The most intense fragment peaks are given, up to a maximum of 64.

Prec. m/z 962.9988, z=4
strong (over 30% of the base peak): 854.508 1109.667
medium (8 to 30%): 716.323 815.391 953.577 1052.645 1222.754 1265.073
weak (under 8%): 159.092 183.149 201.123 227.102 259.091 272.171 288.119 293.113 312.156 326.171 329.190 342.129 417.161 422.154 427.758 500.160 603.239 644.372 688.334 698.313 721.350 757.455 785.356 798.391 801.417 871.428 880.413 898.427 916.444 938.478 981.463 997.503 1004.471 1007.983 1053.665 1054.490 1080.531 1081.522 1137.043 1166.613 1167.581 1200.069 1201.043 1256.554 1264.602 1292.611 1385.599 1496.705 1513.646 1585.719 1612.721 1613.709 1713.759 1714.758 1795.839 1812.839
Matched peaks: y2 272.171; y3 329.190; y6 644.372; y7 757.455; y8 854.508; y8++ 427.758; y9 953.577; y10 1052.645; y11 1109.667; y12 1222.754; b3 288.119; b4 417.161; b5 603.239; b6 716.323; b7 815.391; b8 916.444; b16 1795.839; b16++ 898.427; b18++ 1004.471; b6-H2O 698.313; b9-H2O 997.503; a6 688.334; internal VT 201.123; internal EE 259.091; internal YE 293.113; internal VPD 312.156; internal YEE 422.154; immonium W 159.092
What it could be:
#1 TGEEWLVTVQDTEAHVPDVYEEVLGVVPITTLGPR	0.99
Modifications: none; Calculated monoisotopic mass: 3847.9520 Da; Error: +3.7 ppm; Intensity explained: 66%; From protein: Major vault protein (Mvp, Q62667); Species: Rattus norvegicus; Stretches of unproven order: T1-E3, V9-V16, P17-D18, V19-V23, T30-L32, P34-R35

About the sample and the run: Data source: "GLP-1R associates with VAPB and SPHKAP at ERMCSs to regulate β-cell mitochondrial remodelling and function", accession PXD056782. Taxon: Rattus norvegicus. The study asks how the activated GLP-1 receptor in pancreatic beta cells links to mitochondrial remodelling. Anti-FLAG co-immunoprecipitates from rat INS-1 832/3 cells stably expressing SNAP/FLAG-tagged human GLP-1R were analysed by label-free LC-MS/MS to define receptor interactors under vehicle versus brief agonist stimulation. The sample: material: beta cell line (insulinoma cells); extract: anti-FLAG co-immunoprecipitate, on-bead tryptic digest. The digesting enzyme was trypsin. Instrument: Q Exactive, HCD.